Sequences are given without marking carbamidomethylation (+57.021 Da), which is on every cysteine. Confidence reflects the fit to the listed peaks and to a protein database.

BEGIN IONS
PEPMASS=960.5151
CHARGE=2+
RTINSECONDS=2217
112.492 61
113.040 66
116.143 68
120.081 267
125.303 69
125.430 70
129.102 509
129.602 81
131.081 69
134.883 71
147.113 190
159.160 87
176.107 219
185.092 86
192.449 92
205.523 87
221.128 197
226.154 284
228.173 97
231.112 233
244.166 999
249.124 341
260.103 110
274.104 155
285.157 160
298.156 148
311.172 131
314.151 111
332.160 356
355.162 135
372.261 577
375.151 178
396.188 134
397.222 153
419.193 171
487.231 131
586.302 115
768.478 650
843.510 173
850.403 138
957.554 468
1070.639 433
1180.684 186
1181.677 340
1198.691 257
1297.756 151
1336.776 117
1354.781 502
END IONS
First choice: FTTSEGVQLNGW(ox)IVKPK (70%)
Measured neutral mass: 1919.016 Da
Peak annotations:
| m/z | ion |
|---|---|
| 120.081 | Imm-F |
| 129.102 | y(1)-H2O |
| 147.113 | y(1) |
| 221.128 | a(2) |
| 226.154 | y(2)-H2O |
| 228.173 | int(VK) |
| 231.112 | b(2)-H2O |
| 244.166 | y(2) |
| 249.124 | b(2) |
| 260.103 | int(GW(ox)) |
| 274.104 | int(SEG) |
| 285.157 | int(GVQ) |
| 332.160 | b(3)-H2O |
| 372.261 | y(3) |
| 375.151 | int(TSEG) |
| 419.193 | b(4)-H2O |
| 487.231 | int(LNGW(ox)) |
| 843.510 | y(7) |
| 850.403 | b(8) |
| 957.554 | y(8) |
| 1070.639 | y(9) |
| 1181.677 | y(10)-NH3 |
| 1198.691 | y(10) |
| 1297.756 | y(11) |
| 1354.781 | y(12) |

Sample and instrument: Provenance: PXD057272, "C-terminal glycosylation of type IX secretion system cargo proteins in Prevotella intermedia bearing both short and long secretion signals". This sample is of Prevotella intermedia ATCC 25611 = DSM 20706 origin. Sample conditions: strain: ATCC 25611; medium: brain-heart infusion and tryptic soy broth with hemin, vitamin K and cysteine; time: 24 h growth. Digest: trypsin. Note that the instrument was Orbitrap Fusion Lumos.